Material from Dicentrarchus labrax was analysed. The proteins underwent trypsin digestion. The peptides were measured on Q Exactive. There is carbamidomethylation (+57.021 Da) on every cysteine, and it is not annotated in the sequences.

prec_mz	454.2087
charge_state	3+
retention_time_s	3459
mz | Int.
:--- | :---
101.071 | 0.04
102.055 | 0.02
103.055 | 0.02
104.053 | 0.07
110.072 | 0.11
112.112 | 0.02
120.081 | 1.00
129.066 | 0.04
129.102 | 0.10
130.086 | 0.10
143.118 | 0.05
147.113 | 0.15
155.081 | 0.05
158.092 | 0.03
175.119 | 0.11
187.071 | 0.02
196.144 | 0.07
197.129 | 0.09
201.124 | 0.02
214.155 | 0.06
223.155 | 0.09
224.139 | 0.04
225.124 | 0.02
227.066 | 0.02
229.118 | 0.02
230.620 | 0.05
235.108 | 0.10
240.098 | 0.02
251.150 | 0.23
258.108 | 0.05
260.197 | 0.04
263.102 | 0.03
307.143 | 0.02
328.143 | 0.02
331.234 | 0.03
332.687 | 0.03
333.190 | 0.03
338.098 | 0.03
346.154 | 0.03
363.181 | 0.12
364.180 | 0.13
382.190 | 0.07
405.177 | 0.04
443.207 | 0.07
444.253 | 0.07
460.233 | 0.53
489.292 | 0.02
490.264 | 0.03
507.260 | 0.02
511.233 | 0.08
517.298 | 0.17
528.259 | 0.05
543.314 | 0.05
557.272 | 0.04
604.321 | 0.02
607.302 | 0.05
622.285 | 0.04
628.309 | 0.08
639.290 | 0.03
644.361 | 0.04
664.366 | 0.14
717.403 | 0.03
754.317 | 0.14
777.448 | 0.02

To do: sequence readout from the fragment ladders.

The precursor at m/z 454.2087 with charge 3+ has a neutral mass of 1359.604 Da.

From a start of water plus a proton (19.018), the y ions read from the C-terminal end:
y1 175.119: +156.101 = R
y3 363.181: +188.062 = perhaps G + M, or S + T (order unknown)
y4 460.233: +97.052 = P
y5 607.302: +147.069 = F
What remains between the final y ion and the whole peptide (MH+)? 753.31 = unidentified residues

For the b series, read from the N-terminus and start from a proton (1.007):
b2 251.150: +250.143 = perhaps H + L/I (order unknown)
b3 382.190: +131.040 = M
b4 511.233: +129.043 = E
b5 639.290: +128.057 = Q
b6 754.317: +115.027 = D

Sequence with mass gaps: [250.143]MEQDFP[188.062]R.

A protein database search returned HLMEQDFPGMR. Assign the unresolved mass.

The gap of 250.143 is HL, calculated 250.143.
The gap of 188.062 is GM, calculated 188.062.
Its calculated mass is 1359.606 Da, and the precursor gives 1359.604.

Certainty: near certain, 99%
Annotation: {"immonium F": 120.08, "y4+": 460.23, "b2+": 251.15, "b6+": 754.32, "b3-H2O+": 364.18, "y3+": 363.18, "immonium H": 110.07, "y1+": 175.12, "int DF-CO": 235.11, "a2+": 223.16, "b4+": 511.23, "b3+": 382.19, "y4-NH3+": 443.21, "immonium M": 104.05, "int PG": 155.08, "y4++": 230.62, "y5+": 607.30, "int EQ": 258.11, "immonium Q": 101.07, "int DF": 263.10, "y3-NH3+": 346.15, "b5+": 639.29, "y1-NH3+": 158.09, "immonium E": 102.06, "int EQ-H2O": 240.10}